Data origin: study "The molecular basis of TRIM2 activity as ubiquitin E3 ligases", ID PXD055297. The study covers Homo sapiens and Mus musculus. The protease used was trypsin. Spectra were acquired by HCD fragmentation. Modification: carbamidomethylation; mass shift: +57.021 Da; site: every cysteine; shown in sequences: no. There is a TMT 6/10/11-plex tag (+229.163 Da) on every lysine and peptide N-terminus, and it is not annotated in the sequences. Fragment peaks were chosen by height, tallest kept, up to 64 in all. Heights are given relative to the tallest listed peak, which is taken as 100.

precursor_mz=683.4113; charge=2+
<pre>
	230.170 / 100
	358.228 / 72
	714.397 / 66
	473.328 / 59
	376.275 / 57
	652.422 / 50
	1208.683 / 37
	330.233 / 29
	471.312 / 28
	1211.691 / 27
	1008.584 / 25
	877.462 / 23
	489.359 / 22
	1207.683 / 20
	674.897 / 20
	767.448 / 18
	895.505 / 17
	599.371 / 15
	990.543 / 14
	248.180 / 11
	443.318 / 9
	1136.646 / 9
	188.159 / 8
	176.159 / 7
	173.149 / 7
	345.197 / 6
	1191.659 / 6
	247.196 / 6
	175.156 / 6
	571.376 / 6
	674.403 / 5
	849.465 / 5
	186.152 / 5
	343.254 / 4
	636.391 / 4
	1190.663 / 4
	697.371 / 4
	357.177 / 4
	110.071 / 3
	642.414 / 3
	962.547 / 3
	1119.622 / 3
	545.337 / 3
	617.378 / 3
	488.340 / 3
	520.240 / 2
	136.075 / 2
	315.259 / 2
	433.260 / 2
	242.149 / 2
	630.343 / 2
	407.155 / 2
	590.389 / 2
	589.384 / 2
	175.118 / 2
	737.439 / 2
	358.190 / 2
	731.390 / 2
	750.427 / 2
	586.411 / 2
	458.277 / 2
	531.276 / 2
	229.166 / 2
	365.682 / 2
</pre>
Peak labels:
| m/z | ion |
|---|---|
| 230.170 | cleaved tag |
| 358.228 | b1 |
| 714.397 | b4 |
| 376.275 | y1 |
| 652.422 | y3 |
| 330.233 | a1 |
| 471.312 | b2 |
| 1008.584 | y6 |
| 877.462 | b5 |
| 489.359 | y2 |
| 674.897 | precursor-NH3^2 |
| 767.448 | y4 |
| 895.505 | y5 |
| 599.371 | b3 |
| 990.543 | b6 |
| 443.318 | a2 |
| 571.376 | a3 |
| 674.403 | precursor-H2O^2 |
| 849.465 | a5 |
| 697.371 | b4-NH3 |
| 357.177 | internal-LQD |
| 962.547 | a6 |
| 520.240 | internal-LQDY |
| 136.075 | Y immonium |
| 242.149 | internal-LQ |
| 407.155 | internal-QDY |
| 750.427 | y4-NH3 |
Best candidate: QLQDYLK
Reliability: high
Chemical formula: C57[13C]8H106N12[15N]2O17; Mass error: +0.8 ppm; Protein match: Vesicle transport protein SFT2C (Sft2d3, Q9CSV6); Protein's organism: Mus musculus